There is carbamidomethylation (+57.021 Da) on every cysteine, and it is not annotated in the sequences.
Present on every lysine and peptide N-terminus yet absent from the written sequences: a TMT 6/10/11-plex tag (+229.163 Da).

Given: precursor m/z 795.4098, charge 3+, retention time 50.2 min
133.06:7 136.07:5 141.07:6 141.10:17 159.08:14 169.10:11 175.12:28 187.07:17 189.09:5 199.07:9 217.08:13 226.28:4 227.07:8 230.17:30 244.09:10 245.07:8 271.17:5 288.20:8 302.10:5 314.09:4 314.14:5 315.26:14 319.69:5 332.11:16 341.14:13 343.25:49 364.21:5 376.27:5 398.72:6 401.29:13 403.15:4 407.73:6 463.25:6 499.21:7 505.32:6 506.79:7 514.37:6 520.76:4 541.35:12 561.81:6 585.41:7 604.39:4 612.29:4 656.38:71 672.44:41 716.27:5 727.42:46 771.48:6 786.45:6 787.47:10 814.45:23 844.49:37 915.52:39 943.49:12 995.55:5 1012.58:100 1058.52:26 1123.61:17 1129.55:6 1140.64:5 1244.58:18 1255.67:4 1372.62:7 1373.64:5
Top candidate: LPTDASEDADQPAGDSAILLR
Posterior probability: 99%
PTMs: only the fixed ones | Elemental formula: C98[13C]4H167N26[15N]O38 | Theoretical neutral mass: 2383.2070 Da | Share of listed intensity explained: 88% | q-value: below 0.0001 | Organism: Homo sapiens | Order not shown by the fragments: P2-T3
Ions assigned: internal-AS-H2O at 141.07, internal-PA-CO at 141.10, internal-AS at 159.08, internal-PA at 169.10, y(1) at 175.12, internal-DA at 187.07, internal-TD-CO at 189.09, internal-TD-H2O at 199.07, internal-TD at 217.08, internal-ED-H2O at 227.07, tag ion at 230.17, internal-DQ at 244.09, internal-ED at 245.07, y(2)-NH3 at 271.17, y(2) at 288.20, internal-DAD at 302.10, a(1) at 315.26, internal-SED at 332.11, internal-DQP at 341.14, b(1) at 343.25, y(3) at 401.29, internal-DASE at 403.15, internal-PAGDSA at 499.21, y(10)^2 at 506.79, y(4) at 514.37, b(3) at 541.35, y(11)-H2O^2 at 561.81, y(5) at 585.41, b(4) at 656.38, y(6) at 672.44, b(5) at 727.42, a(6) at 786.45, y(7) at 787.47, b(6) at 814.45, y(8) at 844.49, y(9) at 915.52, b(7) at 943.49, y(10)-NH3 at 995.55, y(10) at 1012.58, b(8) at 1058.52, y(11)-NH3 at 1123.61, b(9) at 1129.55, y(11) at 1140.64, b(10) at 1244.58

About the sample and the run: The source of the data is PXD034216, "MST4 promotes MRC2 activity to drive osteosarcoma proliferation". The sample analysed here came from Homo sapiens. Sample conditions: strain: SaOS-2; material: osteosarcoma cells; tmt mix: MST4 overexpression and empty vector control, three replicates each. The enzyme used for digestion was trypsin. Mass spectrometer: Orbitrap Fusion. Fragmentation method: HCD.